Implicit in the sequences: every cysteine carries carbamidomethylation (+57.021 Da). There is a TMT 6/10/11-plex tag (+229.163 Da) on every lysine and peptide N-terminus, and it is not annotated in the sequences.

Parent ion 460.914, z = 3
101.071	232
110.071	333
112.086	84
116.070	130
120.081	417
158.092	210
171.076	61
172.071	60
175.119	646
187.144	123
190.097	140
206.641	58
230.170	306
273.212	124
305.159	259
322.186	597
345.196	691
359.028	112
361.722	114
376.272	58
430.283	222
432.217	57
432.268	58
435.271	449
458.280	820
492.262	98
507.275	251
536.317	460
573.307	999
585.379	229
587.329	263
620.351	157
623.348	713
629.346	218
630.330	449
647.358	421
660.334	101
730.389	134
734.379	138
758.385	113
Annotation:
  175.119 y(1) +R
  322.186 y(2) +F
  435.271 y(3) +L
  536.317 y(4) +T
  623.348 y(5) +S
  345.196 b(1) +D
  458.280 b(2) +L
  573.307 b(3) +D
  630.330 b(4) +G
  758.385 b(5) +Q
  158.092 y(1)-17
  305.159 y(2)-17
  734.379 y(6)-17
  430.283 a(2)
  730.389 a(5)
  101.071 Q immonium
  112.086 R-17 immonium
  120.081 F immonium
  230.170 intact tag
Rank 1: DLDGQSTLFR
Confidence: confident
Close rivals: none
Elemental formula: C57[13C]4H98N15[15N]O20
Theoretical neutral mass: 1379.7248 Da
Explained intensity: 72%
Backbone bonds with an ion: 9 of 9
Order taken from the database: none

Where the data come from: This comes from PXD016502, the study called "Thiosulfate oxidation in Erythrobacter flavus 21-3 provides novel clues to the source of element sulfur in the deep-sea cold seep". Source species: Qipengyuania flava. Experimental condition: strain: 21-3; genome: CP032228; material: cells; genotype: wild type; medium: 2216E marine broth in artificial seawater. Protease: trypsin. Fragment spectra were generated by HCD and measured on Q Exactive Plus.